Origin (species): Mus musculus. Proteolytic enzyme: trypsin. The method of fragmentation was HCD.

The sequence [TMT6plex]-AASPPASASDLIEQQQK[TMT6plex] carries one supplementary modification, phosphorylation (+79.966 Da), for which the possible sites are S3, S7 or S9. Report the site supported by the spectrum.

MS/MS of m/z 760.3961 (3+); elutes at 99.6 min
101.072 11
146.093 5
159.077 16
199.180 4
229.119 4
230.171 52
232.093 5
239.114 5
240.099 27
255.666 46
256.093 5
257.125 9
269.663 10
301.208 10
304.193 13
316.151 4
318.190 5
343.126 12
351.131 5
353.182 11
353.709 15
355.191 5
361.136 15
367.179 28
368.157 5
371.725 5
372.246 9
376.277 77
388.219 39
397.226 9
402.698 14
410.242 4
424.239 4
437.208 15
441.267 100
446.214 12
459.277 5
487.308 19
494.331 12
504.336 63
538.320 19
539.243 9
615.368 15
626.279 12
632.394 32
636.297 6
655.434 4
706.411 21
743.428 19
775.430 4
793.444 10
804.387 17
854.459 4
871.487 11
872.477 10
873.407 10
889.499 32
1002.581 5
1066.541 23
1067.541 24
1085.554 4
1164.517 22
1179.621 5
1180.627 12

Checked against b3 at 539.243, b4 at 636.297 and b6 at 804.387: S3 fits, no fit for S7. Evidence: b3 at 539.243, b4 at 636.297 and b6 at 804.387. Fits S3. Does not fit S9. It is on S3, making the peptide [TMT6plex]-AAS[Phospho]PPASASDLIEQQQK[TMT6plex].

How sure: 99%
Labelled peaks: imm Q = 101.072, internal-AS = 159.077, internal-DL = 229.119, intact tag = 230.171, internal-QQ = 257.125, b1 = 301.208, internal-SDL = 316.151, internal-PPAS = 353.182, internal-SASD = 361.136, b2 = 372.246, y1 = 376.277, b3-98 = 441.267, y2-17 = 487.308, y2 = 504.336, b4-98 = 538.320, b3 = 539.243, y3-17 = 615.368, y3 = 632.394, b4 = 636.297, b6-98 = 706.411, y4-17 = 743.428, b7-98 = 793.444, b6 = 804.387, y5-18 = 871.487, y5-17 = 872.477, b7-18 = 873.407, y5 = 889.499, y6 = 1002.581, b10-98 = 1066.541, b10-98 isotope = 1067.541, b10 = 1164.517, b11-98 = 1179.621